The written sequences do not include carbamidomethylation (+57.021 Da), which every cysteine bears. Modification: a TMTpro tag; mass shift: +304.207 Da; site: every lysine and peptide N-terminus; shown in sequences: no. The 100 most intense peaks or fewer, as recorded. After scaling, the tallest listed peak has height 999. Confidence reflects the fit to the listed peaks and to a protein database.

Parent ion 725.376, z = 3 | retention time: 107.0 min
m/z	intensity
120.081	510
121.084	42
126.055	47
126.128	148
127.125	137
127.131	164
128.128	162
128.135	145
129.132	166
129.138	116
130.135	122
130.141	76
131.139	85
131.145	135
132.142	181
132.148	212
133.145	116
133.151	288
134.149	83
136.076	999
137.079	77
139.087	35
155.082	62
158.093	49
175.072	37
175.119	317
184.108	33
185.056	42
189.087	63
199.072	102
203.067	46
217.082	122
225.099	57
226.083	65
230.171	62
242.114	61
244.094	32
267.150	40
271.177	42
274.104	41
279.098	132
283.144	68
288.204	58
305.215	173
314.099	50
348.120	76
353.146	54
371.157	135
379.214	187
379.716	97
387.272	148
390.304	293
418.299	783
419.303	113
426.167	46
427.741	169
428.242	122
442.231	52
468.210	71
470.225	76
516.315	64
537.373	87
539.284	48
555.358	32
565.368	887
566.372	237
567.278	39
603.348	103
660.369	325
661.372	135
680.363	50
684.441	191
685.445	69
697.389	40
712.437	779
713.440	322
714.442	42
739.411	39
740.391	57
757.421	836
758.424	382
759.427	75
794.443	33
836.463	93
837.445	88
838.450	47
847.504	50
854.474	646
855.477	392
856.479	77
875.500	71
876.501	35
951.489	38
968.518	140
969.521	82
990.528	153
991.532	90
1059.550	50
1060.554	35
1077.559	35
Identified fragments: 120.081 imm(F), 121.084 imm(F) iso1, 126.128 reporter, 127.125 reporter, 127.131 reporter, 128.128 reporter, 128.135 reporter, 129.132 reporter, 129.138 reporter, 130.135 reporter, 130.141 reporter, 131.139 reporter, 131.145 reporter, 132.142 reporter, 132.148 reporter, 133.145 reporter, 133.151 reporter, 134.149 reporter, 136.076 imm(Y), 137.079 imm(Y) iso1, 155.082 int. PG, 158.093 y1-NH3+, 175.072 int. DS-CO, 175.119 y1+, 185.056 int. DS-H2O, 189.087 int. SE-CO, 199.072 int. SE-H2O, 203.067 int. DS, 217.082 int. SE, 226.083 int. EN-H2O, 242.114 int. PGS, 244.094 int. EN, 271.177 y2-NH3+, 274.104 int. GSE, 279.098 int. YD, 288.204 y2+, 305.215 cleaved tag, 371.157 int. PGSE, 379.214 y7++, 379.716 y7++ iso1, 387.272 y3+, 390.304 a1+, 418.299 b1+, 419.303 b1+ iso1, 426.167 int. FYD, 427.741 y8++, 428.242 y8++ iso1, 468.210 int. PPGSE, 470.225 int. PGSEV, 516.315 y4+, 537.373 a2+, 565.368 b2+, 566.372 b2+ iso1, 567.278 int. PPGSEV, 603.348 y5+, 660.369 y6+, 661.372 y6+ iso1, 684.441 a3+, 685.445 a3+ iso1, 712.437 b3+, 713.440 b3+ iso1, 714.442 b3+ iso2, 739.411 y7-H2O+, 740.391 y7-NH3+, 757.421 y7+, 758.424 y7+ iso1, 759.427 y7+ iso2, 836.463 y8-H2O+, 837.445 y8-NH3+, 838.450 y8-NH3+ iso1, 847.504 a4+, 854.474 y8+, 855.477 y8+ iso1, 856.479 y8+ iso2, 875.500 b4+, 876.501 b4+ iso1, 951.489 y9-NH3+, 968.518 y9+, 969.521 y9+ iso1, 990.528 b5+, 991.532 b5+ iso1, 1059.550 b6-H2O+, 1060.554 b6-H2O+ iso1, 1077.559 b6+
Peptide call: IFFYDSENPPGSEVLR (almost certain, 99%)
Modified residues: only the fixed ones
Matched intensity: 95%
Protein match: Serum paraoxonase/arylesterase 1 (Pon1, P55159)
Neutral mass: 2173.106 Da
Residues whose order the peaks leave open: none

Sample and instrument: Sample from Rattus norvegicus. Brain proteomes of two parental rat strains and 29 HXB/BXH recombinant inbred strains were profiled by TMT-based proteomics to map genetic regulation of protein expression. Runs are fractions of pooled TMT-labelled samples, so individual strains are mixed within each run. The sample: material: whole brain. For digestion, trypsin was used. Run on Orbitrap Fusion, fragmented with HCD.